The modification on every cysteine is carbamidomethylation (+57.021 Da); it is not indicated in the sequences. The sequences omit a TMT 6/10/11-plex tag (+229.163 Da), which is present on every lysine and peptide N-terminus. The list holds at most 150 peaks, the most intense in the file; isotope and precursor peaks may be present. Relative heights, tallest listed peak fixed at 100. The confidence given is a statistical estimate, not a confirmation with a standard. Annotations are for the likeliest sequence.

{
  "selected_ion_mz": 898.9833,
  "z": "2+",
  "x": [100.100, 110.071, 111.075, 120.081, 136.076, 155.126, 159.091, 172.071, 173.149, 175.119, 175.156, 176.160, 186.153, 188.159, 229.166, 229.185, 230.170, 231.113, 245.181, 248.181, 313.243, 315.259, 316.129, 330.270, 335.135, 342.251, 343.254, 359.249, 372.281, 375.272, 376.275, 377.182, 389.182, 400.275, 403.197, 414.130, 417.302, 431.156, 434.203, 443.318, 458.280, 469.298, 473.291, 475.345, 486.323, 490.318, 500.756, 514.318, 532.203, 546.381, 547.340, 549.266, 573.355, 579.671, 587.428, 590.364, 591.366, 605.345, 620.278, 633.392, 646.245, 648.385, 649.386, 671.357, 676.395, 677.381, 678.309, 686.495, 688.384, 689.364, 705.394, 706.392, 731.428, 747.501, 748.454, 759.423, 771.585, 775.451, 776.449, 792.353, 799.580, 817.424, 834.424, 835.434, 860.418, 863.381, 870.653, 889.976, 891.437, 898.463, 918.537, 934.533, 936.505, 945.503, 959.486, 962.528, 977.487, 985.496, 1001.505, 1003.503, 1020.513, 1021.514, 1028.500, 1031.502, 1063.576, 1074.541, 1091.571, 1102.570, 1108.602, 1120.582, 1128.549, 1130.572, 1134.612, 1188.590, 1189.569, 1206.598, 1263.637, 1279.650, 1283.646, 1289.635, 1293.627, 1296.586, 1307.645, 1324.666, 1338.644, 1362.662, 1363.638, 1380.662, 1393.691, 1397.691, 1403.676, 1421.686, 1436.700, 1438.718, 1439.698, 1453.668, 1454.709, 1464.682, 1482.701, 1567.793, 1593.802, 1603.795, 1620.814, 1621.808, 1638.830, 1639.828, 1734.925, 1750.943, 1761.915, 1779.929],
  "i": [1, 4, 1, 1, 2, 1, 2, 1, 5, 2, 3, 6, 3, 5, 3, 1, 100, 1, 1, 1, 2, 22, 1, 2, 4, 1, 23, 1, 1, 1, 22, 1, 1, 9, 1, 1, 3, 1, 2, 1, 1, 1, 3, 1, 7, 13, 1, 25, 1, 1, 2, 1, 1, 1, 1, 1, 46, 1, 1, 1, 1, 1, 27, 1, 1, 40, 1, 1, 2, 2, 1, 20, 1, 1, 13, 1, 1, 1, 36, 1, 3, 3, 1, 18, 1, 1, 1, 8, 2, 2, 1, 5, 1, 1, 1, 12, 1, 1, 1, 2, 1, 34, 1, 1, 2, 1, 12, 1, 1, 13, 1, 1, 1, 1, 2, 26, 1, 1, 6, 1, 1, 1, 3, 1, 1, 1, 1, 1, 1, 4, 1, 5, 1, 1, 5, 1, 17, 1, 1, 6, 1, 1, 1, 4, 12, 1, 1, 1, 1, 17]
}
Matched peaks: imm Y (136.076); imm W (159.091); internal GN (172.071); tag ion (230.170); a1 (315.259); internal WE (316.129); internal GNY (335.135); b1 (343.254); y1-NH3 (359.249); a2 (372.281); y1 (376.275); internal NYV (377.182); b2 (400.275); internal WED (431.156); internal GNYV (434.203); y2-NH3 (473.291); a3 (486.323); y2 (490.318); b3 (514.318); internal WEDT (532.203); y3-H2O (573.355); y3 (591.366); a4 (649.386); b4 (677.381); y4-H2O (688.384); y4-NH3 (689.364); y4 (706.392); a5 (748.454); b5-NH3 (759.423); b5 (776.449); y5-H2O (817.424); y5 (835.434); precursor-H2O^2+ (889.976); a6 (934.533); b6-NH3 (945.503); b6 (962.528); y6-H2O (1003.503); y6 (1021.514); a7 (1063.576); b7-NH3 (1074.541); b7 (1091.571); y7-H2O (1102.570); y7 (1120.582); b8-H2O (1188.590); b8-NH3 (1189.569); b8 (1206.598); a9 (1279.650); y8 (1283.646); b9-H2O (1289.635); b9 (1307.645); y9-NH3 (1380.662); a10 (1393.691); y9 (1397.691); b10-H2O (1403.676); b10 (1421.686); y10-H2O (1436.700); y10 (1454.709)
Sequence: IGNYVWEDTNK
Probability: 50%
Lower-ranked matches: LGNYVWEDTNK - 50%
Mass alone cannot separate the I and L versions.
Neutral mass: 1795.952 Da

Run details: Organism of origin: Staphylococcus aureus. Sample details: tmt mix: ticagrelor doses and temperatures (2D thermal proteome profiling). The protease here was trypsin. Spectrometer: Q Exactive.